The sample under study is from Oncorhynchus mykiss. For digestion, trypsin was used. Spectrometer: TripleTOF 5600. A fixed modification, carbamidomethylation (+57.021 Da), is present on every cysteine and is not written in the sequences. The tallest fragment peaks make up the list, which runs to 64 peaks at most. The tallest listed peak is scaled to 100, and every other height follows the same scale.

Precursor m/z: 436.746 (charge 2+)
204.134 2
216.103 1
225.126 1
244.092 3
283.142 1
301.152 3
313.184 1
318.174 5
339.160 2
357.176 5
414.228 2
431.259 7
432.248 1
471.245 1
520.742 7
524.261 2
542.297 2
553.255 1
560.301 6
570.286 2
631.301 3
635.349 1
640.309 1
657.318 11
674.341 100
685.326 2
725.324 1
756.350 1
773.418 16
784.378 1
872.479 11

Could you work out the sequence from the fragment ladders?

A precursor at m/z 436.746 with charge 2+ means a neutral mass of 871.477 Da.

The y ladder begins at 19.018 (water plus a proton) and is read from the C-terminus:
y2 204.134: +185.116 = possibly G + K
y3 318.174: +114.040 = N
y4 431.259: +113.085 = L/I
y5 560.301: +129.042 = E
y6 674.341: +114.040 = N
y7 773.418: +99.077 = V
From the final y ion to the whole peptide (MH+): 99.07 = V

The steps fix VVNELN[185.116], where a mass stands for residues that they leave open. I and L are not distinguished.

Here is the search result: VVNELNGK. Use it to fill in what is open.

185.116 = GK (calculated 185.116)
The peptide's calculated mass is 871.476 Da.

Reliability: near certain, 99%
Fragment annotation: y(2) (204.13), NE internal (244.09), y(3)-17 (301.15), b(3) (313.18), y(3) (318.17), NEL internal (357.18), y(4)-17 (414.23), y(4) (431.26), y(5)-18 (542.30), y(5) (560.30), y(6)-17 (657.32), y(6) (674.34), y(7) (773.42), prec (872.48)